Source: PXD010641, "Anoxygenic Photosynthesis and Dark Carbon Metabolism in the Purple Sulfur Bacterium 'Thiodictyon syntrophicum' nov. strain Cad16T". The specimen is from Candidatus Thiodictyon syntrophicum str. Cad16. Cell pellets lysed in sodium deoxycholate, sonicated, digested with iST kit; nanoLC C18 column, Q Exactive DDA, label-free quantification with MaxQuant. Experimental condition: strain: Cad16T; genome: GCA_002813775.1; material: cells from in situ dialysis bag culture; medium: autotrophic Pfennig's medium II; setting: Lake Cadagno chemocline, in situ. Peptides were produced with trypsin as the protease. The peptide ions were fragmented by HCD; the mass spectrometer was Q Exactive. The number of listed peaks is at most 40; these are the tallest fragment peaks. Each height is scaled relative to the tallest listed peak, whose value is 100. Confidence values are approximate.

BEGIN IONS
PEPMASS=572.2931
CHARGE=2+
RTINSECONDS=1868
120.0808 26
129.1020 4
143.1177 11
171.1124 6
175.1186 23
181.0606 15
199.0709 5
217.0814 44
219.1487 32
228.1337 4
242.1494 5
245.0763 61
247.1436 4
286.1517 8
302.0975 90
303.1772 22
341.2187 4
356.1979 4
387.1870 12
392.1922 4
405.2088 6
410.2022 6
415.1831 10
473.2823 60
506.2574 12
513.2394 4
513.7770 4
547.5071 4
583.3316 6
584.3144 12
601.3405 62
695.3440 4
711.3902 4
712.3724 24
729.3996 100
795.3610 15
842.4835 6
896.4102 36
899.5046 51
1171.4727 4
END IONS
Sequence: DEGLQQGLQR (prob. 0.99)
Mods: none
Formula: C46H78N16O18
Calculated mass: 1142.5680 Da
Cleavages seen: 7 of 9
Protein match: DUF4351 domain-containing protein (THSYN_25030, A0A2K8UEC7)
Residues: 268-277
Precursor neutral mass: 1142.572 Da
Order taken from the database: D1-E2, G7-L8
Assigned peaks: internal GL-CO at 143.1177 | internal GL at 171.1124 | y1 at 175.1186 | a2 at 217.0814 | internal LQ at 242.1494 | b2 at 245.0763 | y2-NH3 at 286.1517 | b3 at 302.0975 | y2 at 303.1772 | a4 at 387.1870 | b4 at 415.1831 | y4 at 473.2823 | y5-NH3 at 584.3144 | y5 at 601.3405 | y6-NH3 at 712.3724 | y6 at 729.3996 | y7 at 842.4835 | y8 at 899.5046